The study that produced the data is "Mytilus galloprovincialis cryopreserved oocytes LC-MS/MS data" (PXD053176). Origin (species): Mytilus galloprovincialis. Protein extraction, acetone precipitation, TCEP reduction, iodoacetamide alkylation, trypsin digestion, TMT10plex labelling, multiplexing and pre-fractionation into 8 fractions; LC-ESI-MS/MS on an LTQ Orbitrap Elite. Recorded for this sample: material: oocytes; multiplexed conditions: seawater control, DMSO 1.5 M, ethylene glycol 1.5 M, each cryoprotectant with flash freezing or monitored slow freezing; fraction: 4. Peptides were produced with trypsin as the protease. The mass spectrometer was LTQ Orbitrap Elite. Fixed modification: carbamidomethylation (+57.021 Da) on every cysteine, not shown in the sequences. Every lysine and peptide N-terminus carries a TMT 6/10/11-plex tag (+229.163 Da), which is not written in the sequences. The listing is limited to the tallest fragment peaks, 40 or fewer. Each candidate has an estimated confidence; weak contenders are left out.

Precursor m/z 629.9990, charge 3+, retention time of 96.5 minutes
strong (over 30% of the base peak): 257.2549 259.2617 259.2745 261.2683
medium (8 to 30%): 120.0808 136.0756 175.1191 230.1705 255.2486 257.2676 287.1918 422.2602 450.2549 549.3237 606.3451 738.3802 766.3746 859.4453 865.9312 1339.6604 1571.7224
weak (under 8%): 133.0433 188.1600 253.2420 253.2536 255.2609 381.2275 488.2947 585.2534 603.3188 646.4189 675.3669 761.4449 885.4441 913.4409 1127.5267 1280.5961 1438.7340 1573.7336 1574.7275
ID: GYVGCFVDDKNR
Reliability: high, 99%
Alternative assignments: none
Modifications: only the fixed ones | Chemical formula: C77[13C]8H132N20[15N]2O24S | Order not shown by the fragments: V7-D8, K10-N11
Identified fragments: immonium F at 120.0808, immonium C(cam) at 133.0433, immonium Y at 136.0756, y1+ at 175.1191, tag ion at 230.1705, b1+ at 287.1918, y4++ at 381.2275, a2+ at 422.2602, b2+ at 450.2549, b3+ at 549.3237, b4+ at 606.3451, y3+ at 646.4189, a5+ at 738.3802, y4+ at 761.4449, b5+ at 766.3746, y5-NH3+ at 859.4453, a6+ at 885.4441, b6+ at 913.4409, y9+ at 1339.6604, y10+ at 1438.7340